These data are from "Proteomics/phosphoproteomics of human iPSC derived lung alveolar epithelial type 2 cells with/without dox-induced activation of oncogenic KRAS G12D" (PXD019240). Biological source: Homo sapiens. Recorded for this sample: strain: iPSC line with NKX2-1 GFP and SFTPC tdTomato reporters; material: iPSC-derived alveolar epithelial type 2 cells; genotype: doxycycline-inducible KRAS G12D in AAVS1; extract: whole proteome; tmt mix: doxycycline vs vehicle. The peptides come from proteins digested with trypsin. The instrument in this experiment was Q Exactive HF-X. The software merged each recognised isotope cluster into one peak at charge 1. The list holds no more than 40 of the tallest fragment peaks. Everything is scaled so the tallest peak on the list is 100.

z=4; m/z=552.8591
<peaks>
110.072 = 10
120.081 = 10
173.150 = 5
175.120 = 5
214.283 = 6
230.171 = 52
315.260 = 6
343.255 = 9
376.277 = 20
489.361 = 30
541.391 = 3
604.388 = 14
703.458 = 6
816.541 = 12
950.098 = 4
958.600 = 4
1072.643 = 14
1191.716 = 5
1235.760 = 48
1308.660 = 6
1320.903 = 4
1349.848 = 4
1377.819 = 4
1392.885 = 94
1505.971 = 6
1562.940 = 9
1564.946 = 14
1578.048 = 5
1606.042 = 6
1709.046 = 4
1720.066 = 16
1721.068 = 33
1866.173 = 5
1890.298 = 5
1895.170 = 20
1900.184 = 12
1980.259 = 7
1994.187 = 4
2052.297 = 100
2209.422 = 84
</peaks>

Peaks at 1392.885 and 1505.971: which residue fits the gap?
Difference 113.086, in line with leucine or isoleucine (L/I) (residue mass 113.084).

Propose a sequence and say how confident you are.
(+229.16)-IYK(+229.16)K(+229.16)GDIVDIK(+229.16) (confidence 99%)

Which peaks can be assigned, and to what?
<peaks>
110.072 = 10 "unknown"
120.081 = 10 "unknown"
173.150 = 5 "unknown"
175.120 = 5 "unknown"
214.283 = 6 "unknown"
230.171 = 52 "intact tag"
315.260 = 6 "a1"
343.255 = 9 "b1"
376.277 = 20 "y1"
489.361 = 30 "y2"
541.391 = 3 "unknown"
604.388 = 14 "y3"
703.458 = 6 "y4"
816.541 = 12 "y5"
950.098 = 4 "unknown"
958.600 = 4 "unknown"
1072.643 = 14 "unknown"
1191.716 = 5 "unknown"
1235.760 = 48 "unknown"
1308.660 = 6 "unknown"
1320.903 = 4 "unknown"
1349.848 = 4 "unknown"
1377.819 = 4 "unknown"
1392.885 = 94 "b6"
1505.971 = 6 "b7"
1562.940 = 9 "unknown"
1564.946 = 14 "unknown"
1578.048 = 5 "unknown"
1606.042 = 6 "unknown"
1709.046 = 4 "unknown"
1720.066 = 16 "b9"
1721.068 = 33 "unknown"
1866.173 = 5 "y10"
1890.298 = 5 "unknown"
1895.170 = 20 "unknown"
1900.184 = 12 "unknown"
1980.259 = 7 "unknown"
1994.187 = 4 "unknown"
2052.297 = 100 "unknown"
2209.422 = 84 "unknown"
</peaks>